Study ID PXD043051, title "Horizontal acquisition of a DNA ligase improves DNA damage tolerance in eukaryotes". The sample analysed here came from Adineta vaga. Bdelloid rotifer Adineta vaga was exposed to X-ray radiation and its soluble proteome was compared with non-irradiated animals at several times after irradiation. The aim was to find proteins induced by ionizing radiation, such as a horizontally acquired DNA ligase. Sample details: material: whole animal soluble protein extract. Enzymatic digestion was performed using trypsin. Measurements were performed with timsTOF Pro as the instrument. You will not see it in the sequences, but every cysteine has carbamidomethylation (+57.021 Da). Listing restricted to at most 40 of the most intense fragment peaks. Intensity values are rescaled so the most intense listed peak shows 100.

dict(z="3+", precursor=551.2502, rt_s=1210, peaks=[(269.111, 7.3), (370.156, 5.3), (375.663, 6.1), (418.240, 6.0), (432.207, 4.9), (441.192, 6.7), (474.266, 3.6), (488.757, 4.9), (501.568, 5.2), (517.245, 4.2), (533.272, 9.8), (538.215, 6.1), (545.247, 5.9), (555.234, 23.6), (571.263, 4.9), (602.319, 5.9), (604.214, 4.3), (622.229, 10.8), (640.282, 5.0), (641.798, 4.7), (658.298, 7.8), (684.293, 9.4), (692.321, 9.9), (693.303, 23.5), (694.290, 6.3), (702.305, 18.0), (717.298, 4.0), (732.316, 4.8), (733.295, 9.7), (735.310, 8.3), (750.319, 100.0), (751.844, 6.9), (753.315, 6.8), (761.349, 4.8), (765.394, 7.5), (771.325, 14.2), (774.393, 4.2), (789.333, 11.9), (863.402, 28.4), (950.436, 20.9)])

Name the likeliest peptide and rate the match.
MHTANFSIGCDRDK - 0.99

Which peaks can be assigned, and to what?
418.240: y3, 533.272: y4, 693.303: y5, 750.319: y6, 375.663: y6²⁺, 863.402: y7, 432.207: y7²⁺, 950.436: y8, 641.798: y11²⁺, 692.321: y12²⁺, 269.111: b2, 370.156: b3, 441.192: b4, 555.234: b5, 702.305: b6, 789.333: b7, 753.315: b13²⁺, 732.316: y6-H2O, 733.295: y6-NH3, 751.844: y13-H2O²⁺, 538.215: b5-NH3, 684.293: b6-H2O, 771.325: b7-H2O, 545.247: prec-H2O³⁺

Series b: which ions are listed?
b2, b3, b4, b5, b6, b7 and b13.

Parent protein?
Glycosyltransferase 2-like domain-containing protein (EDS130_LOCUS7106, A0A813W1G8, Adineta ricciae), residues 256 to 269; the same sequence is also encoded elsewhere (other genes: 3).